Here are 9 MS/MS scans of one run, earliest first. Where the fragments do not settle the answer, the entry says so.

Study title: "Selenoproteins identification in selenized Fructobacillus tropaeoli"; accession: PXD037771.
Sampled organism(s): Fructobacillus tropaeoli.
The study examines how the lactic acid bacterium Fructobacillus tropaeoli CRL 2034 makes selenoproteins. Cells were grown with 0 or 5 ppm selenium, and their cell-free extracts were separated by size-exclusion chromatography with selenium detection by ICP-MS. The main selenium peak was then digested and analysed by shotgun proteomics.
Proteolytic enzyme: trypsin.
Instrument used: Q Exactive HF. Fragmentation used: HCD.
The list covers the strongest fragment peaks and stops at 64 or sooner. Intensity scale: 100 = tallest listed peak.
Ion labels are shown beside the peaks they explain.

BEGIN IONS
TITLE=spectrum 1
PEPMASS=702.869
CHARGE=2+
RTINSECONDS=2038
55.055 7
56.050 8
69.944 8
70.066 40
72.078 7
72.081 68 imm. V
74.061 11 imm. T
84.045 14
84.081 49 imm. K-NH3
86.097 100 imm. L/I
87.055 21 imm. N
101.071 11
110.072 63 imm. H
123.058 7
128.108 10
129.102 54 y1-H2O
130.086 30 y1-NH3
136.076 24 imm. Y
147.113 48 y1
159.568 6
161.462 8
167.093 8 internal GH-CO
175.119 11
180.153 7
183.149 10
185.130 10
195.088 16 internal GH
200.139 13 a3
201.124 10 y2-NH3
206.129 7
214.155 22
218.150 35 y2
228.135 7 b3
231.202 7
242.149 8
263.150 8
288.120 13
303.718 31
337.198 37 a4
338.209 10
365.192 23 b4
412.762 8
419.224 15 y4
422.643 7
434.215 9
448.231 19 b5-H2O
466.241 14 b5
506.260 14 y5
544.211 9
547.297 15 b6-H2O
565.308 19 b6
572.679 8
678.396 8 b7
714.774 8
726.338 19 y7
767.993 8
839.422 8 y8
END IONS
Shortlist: {"LGGHTVLGYSSNAK selected as M+1": 0.99}

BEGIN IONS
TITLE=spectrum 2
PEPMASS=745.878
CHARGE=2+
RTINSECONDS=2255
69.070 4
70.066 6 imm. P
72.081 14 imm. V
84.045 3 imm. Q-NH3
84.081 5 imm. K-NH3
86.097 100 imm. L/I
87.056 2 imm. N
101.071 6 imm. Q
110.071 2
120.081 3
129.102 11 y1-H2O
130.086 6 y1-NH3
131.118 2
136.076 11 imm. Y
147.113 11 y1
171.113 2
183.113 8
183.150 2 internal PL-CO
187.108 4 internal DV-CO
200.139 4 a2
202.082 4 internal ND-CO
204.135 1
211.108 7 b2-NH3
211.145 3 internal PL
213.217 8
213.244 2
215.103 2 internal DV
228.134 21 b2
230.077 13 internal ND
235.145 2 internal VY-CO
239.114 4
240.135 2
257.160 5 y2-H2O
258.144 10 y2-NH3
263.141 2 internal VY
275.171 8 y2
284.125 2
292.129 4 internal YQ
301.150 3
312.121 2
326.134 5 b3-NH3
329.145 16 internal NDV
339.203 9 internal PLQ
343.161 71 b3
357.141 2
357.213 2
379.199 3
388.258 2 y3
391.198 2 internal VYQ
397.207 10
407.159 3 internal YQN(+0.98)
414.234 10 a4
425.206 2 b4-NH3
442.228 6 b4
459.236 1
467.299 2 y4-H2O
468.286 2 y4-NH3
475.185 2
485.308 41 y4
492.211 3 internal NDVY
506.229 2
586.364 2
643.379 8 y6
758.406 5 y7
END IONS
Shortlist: {"INDVYQN(+0.98)GTPLQK": 0.99}

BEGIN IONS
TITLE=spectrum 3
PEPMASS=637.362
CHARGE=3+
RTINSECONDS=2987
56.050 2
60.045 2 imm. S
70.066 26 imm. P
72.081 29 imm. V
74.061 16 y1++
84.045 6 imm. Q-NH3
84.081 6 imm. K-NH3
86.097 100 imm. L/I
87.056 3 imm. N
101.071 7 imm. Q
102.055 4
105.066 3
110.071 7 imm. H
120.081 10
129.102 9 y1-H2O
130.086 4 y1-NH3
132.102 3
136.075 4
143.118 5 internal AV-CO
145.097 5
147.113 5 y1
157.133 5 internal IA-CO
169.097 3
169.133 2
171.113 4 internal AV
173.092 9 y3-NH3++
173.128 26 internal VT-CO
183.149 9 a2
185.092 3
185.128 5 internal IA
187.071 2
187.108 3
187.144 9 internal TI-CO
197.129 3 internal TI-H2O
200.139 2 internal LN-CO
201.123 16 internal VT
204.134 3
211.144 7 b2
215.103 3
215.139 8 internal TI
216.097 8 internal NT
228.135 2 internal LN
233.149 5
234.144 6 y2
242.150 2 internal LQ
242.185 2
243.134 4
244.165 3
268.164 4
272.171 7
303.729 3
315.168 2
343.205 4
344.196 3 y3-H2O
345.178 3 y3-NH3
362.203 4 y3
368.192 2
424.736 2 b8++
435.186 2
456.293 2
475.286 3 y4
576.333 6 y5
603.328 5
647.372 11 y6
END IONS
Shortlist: {"LPLNTHTAVTTIATLQSK selected as M+1": 0.85}

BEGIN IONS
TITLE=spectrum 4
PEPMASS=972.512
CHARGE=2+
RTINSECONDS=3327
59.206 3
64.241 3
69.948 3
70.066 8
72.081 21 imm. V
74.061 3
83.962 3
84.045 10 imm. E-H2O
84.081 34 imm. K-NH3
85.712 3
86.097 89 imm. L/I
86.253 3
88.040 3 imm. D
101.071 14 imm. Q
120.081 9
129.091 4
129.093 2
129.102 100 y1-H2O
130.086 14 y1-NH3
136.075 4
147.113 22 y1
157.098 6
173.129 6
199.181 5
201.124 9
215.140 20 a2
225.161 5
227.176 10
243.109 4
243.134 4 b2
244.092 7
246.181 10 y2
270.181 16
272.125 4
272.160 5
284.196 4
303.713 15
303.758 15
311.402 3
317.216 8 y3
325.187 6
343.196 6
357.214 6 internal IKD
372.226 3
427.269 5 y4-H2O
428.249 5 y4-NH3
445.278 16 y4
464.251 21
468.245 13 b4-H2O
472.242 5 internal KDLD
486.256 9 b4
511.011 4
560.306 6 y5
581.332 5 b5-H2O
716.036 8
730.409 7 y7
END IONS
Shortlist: {"EIKDLDQELEGLDQAVK selected as M+1": 0.90}

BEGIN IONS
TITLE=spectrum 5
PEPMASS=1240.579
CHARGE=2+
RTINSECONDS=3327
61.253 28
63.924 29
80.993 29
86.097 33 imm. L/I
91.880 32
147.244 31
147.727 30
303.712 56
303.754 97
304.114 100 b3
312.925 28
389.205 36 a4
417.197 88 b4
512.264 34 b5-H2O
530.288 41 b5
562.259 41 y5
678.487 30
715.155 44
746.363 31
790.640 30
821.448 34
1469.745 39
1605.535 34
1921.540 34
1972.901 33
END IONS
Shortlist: {"STDLLVDDLEDSSTVGGNVSDNAR selected as M+1": 0.60}

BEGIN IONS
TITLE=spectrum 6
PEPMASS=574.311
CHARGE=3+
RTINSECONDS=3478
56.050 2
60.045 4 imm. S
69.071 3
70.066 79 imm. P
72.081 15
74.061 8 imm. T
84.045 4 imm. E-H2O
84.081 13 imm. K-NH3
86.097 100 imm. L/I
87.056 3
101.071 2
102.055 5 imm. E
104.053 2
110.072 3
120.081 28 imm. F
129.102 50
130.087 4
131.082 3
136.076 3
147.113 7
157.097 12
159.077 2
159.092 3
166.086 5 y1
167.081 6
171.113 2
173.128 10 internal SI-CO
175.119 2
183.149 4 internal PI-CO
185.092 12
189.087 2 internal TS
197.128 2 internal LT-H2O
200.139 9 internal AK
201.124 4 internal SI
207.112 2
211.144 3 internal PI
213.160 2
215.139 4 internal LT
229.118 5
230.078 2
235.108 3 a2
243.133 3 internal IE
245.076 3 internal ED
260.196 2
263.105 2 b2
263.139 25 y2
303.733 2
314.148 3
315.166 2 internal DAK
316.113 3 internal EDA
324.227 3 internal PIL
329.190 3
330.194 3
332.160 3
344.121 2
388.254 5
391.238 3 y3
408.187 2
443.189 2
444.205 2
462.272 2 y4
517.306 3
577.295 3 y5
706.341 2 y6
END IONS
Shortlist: {"FDKPILTSIEDAKPF": 0.70}

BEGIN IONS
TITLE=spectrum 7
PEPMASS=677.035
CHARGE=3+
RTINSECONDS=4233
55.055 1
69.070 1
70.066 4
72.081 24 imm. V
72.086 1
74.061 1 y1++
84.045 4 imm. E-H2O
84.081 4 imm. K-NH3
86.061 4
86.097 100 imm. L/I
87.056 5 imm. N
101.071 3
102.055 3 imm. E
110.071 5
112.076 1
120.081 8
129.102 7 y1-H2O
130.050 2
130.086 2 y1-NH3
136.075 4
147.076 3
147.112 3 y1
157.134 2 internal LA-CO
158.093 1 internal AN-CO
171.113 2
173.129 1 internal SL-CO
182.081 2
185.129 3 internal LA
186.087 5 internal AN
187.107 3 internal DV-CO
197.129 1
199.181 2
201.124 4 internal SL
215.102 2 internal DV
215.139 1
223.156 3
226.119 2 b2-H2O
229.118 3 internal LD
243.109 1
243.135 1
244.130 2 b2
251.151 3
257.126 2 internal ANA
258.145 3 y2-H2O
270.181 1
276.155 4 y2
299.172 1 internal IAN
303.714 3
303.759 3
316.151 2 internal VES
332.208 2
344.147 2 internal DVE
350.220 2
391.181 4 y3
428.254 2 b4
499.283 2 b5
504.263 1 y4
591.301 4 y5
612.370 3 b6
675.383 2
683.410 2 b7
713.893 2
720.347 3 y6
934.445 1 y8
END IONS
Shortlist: {"DKLAAIANALLDVESLDEK selected as M+1": 0.99}

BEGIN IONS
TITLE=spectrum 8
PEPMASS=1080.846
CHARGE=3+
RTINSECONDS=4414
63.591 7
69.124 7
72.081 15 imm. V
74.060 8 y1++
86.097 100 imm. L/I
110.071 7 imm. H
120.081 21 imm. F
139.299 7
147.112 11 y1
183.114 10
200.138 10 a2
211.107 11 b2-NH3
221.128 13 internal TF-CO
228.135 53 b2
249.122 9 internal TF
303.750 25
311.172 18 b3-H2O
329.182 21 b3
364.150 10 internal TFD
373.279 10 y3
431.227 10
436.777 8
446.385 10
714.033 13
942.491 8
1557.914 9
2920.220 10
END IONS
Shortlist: {"LNTFDFNDFIDQLHQVQNM(+15.99)GPMEDLLK selected as M+2": 0.30, "LNTFDFNDFIDQLHQVQNMGPM(+15.99)EDLLK selected as M+2": 0.25}
Localization is not certain.

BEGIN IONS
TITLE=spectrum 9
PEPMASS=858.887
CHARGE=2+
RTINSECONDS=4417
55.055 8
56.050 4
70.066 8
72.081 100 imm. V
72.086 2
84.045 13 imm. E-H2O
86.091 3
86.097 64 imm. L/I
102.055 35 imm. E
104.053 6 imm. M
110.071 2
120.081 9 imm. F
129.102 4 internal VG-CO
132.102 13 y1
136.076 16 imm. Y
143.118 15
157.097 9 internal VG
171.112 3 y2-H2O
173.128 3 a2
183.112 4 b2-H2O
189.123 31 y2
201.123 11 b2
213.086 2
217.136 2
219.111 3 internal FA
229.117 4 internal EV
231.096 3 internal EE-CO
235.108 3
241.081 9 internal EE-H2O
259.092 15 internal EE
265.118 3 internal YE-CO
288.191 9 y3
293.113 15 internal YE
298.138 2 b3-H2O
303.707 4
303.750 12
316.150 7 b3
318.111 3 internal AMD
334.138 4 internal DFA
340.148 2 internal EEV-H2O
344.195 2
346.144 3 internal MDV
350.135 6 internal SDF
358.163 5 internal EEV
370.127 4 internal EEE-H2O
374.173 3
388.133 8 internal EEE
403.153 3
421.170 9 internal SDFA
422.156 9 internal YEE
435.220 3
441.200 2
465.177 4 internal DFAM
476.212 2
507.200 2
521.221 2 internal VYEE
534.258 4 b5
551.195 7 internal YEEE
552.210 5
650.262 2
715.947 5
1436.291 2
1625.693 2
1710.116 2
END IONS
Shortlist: {"ISDFAMDVYEEEVGL": 0.80}